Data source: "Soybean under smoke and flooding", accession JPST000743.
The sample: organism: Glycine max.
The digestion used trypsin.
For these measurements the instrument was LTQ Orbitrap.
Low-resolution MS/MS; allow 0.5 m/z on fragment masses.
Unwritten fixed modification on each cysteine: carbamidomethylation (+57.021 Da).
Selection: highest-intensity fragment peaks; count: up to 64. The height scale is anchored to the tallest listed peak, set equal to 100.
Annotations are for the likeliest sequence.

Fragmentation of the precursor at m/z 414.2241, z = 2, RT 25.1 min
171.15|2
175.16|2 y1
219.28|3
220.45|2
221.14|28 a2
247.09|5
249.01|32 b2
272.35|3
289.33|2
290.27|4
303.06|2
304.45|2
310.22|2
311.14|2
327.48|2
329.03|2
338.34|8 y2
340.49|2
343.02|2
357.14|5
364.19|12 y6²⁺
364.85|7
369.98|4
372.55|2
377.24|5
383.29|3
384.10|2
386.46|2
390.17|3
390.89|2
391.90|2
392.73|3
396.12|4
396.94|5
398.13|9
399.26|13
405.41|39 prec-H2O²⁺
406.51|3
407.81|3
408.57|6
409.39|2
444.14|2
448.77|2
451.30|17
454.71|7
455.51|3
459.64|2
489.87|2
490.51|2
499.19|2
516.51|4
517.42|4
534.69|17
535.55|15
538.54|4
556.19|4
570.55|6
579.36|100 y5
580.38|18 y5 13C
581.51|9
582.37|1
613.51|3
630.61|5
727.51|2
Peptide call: TFAAVYR
Reliability: 80%